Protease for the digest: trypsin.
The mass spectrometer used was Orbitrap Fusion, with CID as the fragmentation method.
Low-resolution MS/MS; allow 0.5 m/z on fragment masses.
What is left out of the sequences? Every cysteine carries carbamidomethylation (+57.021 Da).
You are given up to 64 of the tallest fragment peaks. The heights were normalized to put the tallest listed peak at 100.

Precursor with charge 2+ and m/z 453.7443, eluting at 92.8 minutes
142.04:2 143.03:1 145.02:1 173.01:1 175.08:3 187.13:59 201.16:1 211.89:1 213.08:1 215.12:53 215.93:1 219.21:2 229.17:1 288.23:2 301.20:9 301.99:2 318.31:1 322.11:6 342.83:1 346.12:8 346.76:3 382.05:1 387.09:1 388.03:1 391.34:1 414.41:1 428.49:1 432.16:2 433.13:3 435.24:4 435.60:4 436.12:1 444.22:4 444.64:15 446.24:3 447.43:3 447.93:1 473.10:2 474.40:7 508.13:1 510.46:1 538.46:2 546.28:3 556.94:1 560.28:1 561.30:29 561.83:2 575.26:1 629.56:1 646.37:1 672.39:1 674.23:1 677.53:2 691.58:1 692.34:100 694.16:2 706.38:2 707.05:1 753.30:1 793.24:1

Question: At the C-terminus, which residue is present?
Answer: R (arginine).

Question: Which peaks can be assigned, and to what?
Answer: {"692.34": "y5", "187.13": "a2", "215.12": "b2", "561.30": "y4", "444.64": "prec-H2O^2", "346.12": "b3", "474.40": "y3", "175.08": "y1", "433.13": "b4", "346.76": "y5^2"}

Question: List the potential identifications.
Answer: TLMSWLR (0.99)